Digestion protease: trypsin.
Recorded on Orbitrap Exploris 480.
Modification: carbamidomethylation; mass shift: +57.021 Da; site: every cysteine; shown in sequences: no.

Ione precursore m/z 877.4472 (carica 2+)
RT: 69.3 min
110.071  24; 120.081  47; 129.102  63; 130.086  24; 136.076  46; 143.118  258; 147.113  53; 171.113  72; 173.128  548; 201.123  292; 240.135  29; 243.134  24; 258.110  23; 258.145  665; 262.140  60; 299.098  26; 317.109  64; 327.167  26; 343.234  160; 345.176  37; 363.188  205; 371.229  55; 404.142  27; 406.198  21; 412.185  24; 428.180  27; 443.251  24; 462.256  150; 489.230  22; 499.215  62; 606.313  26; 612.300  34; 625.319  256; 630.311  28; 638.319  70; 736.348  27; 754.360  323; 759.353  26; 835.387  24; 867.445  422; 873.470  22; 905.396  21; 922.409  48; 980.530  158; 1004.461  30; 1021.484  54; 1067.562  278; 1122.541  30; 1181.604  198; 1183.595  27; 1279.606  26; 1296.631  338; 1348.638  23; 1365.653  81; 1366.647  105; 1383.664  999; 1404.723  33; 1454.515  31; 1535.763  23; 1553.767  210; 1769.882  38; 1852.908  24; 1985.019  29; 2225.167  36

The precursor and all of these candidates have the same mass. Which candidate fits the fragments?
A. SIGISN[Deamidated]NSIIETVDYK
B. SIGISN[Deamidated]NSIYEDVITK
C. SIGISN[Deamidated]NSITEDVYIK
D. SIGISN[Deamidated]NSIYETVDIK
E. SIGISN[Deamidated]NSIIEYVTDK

Candidate E: SIGISN[Deamidated]NSIIEYVTDK.

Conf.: very high, 98%
Identified fragments: 147.113 y1, 262.140 y2, 363.188 y3, 462.256 y4, 625.319 y5, 754.360 y6, 867.445 y7, 980.530 y8, 1067.562 y9, 1181.604 y10, 1296.631 y11, 1383.664 y12, 1553.767 y14, 201.123 b2, 258.145 b3, 371.229 b4, 129.102 y1-H2O, 130.086 y1-NH3, 345.176 y3-H2O, 736.348 y6-H2O, 1279.606 y11-NH3, 1365.653 y12-H2O, 1366.647 y12-NH3, 1535.763 y14-H2O, 240.135 b3-H2O, 173.128 a2, 343.234 a4, 143.118 IG-CO internal, 171.113 IG internal, 243.134 IE internal, 299.098 SN[Deamidated]N-H2O internal, 317.109 SN[Deamidated]N internal, 404.142 SN[Deamidated]NS internal, 406.198 IEY internal, 443.251 SIIE internal, 136.076 Y immonium